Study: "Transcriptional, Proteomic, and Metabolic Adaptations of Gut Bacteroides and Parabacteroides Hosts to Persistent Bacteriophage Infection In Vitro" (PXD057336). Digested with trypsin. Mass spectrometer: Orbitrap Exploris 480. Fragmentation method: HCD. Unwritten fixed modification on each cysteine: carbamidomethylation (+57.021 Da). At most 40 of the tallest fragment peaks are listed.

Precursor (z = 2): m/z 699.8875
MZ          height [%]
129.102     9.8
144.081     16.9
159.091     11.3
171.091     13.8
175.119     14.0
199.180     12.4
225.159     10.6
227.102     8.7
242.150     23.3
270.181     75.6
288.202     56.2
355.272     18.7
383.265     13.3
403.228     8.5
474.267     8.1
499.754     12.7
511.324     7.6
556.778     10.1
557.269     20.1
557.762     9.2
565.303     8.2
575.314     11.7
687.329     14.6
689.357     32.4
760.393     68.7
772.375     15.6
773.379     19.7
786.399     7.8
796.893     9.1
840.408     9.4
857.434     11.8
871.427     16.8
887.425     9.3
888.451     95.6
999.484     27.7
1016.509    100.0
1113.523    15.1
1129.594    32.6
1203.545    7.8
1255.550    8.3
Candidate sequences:
1. VGIIQQANTADLR (confidence 99%)
Elemental formula: C59H103N19O20; Intensity explained: 73%; Cleavages seen: 10 of 12; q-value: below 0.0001; Observed mass: 1397.760 Da; Order not shown by the fragments: V1-I3
Fragment assignments:
m/z 175.119: y1 +R
m/z 288.202: y2 +L
m/z 403.228: y3 +D
m/z 474.267: y4 +A
m/z 575.314: y5 +T
m/z 689.357: y6 +N
m/z 760.393: y7 +A
m/z 888.451: y8 +Q
m/z 1016.509: y9 +Q
m/z 1129.594: y10 +I
m/z 565.303: y10²⁺
m/z 270.181: b3 +VGI
m/z 383.265: b4 +I
m/z 511.324: b5 +Q
m/z 871.427: y8-NH3
m/z 999.484: y9-NH3
m/z 499.754: y9-H2O²⁺
m/z 129.102: a2
m/z 355.272: a4
m/z 242.150: int(IQ)